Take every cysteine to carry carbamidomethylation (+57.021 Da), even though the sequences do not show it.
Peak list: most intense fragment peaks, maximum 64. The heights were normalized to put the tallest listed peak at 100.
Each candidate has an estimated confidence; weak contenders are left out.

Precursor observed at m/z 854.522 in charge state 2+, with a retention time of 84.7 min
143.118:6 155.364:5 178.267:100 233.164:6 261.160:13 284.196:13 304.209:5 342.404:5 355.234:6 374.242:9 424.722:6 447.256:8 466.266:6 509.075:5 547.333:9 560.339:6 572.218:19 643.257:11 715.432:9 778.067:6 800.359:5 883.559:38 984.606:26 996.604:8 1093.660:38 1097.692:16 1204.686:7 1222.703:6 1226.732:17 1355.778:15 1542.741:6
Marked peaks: [(715.432, "y7"), (996.604, "y10 +PLA"), (1093.660, "y11 +P"), (547.333, "y11++"), (261.160, "b2 +LF"), (374.242, "b3 +L"), (1204.686, "y12-NH3"), (233.164, "a2"), (466.266, "int PLAPS")]
ID: LFLLQPPLAPSGLTLK
Reliability: 0.90
Modifications: none; Formula: C83H138N18O20; Calculated mass: 1707.0335 Da; Matched intensity: 24%; Backbone bonds with an ion: 5 of 15; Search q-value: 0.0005; Protein: Rhomboid domain-containing protein 2 (RHBDD2, A0A096MVK2); Observed mass: 1707.029 Da
Probable co-eluting peptide: GLLAEELTPLILATQK [z=2] - b3 284.196, b4 355.234, y4 447.256, y5 560.339, y8 883.559, y9 984.606, y10 1097.692, y11 1226.732, y12 1355.778

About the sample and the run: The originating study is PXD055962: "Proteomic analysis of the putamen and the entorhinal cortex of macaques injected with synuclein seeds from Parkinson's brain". The sample was digested using trypsin. Instrument used: Orbitrap Fusion Lumos. Fragmentation used: HCD.